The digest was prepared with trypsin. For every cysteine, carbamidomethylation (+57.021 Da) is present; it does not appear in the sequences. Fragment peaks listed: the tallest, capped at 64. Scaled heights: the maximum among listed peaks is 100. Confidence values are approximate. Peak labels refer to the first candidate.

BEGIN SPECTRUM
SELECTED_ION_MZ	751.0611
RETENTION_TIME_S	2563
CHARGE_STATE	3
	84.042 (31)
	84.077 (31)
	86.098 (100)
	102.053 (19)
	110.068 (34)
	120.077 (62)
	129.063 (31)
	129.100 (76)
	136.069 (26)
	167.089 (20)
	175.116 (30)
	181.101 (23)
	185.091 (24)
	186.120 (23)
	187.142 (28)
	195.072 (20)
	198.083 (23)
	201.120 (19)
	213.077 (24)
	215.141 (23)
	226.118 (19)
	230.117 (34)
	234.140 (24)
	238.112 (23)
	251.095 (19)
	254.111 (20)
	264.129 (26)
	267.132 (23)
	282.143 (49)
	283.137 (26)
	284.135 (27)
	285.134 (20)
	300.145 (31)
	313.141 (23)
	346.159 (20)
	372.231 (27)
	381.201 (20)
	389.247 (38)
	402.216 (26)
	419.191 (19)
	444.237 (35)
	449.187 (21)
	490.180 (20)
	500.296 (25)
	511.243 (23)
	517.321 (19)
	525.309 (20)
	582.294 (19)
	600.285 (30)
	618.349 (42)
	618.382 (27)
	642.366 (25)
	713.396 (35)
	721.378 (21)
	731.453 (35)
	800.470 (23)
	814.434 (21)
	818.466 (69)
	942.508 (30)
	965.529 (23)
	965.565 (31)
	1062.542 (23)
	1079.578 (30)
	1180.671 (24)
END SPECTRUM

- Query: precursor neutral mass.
  2250.161 Da = 3 × (m/z − 1.00728).

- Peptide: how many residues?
  21 residues in total.

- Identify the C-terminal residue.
  R, arginine.

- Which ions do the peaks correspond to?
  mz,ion
175.116,y1 +R
389.247,y3 +TL
517.321,y4 +Q
618.349,y5 +T
731.453,y6 +L
818.466,y7 +S
965.529,y8 +F
1079.578,y9 +N
1180.671,y10 +T
600.285,b6
713.396,b7 +I
814.434,b8 +T
942.508,b10 +GA
372.231,y3-NH3
186.120,y3-H2O++
500.296,y4-NH3
800.470,y7-H2O
1062.542,y9-NH3
283.137,b3-H2O
582.294,b6-H2O
230.117,internal TGA
444.237,internal LTQT
84.042,immonium E-H2O
84.077,immonium K-NH3
86.098,immonium L/I
102.053,immonium E
120.077,immonium F

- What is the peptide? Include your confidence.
  DGKPTTITGAETNFSLTQTLR
Probability correct: 99%
Other possibilities: none

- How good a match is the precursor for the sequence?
  Calculated m/z: 751.0570; error: +5.5 ppm.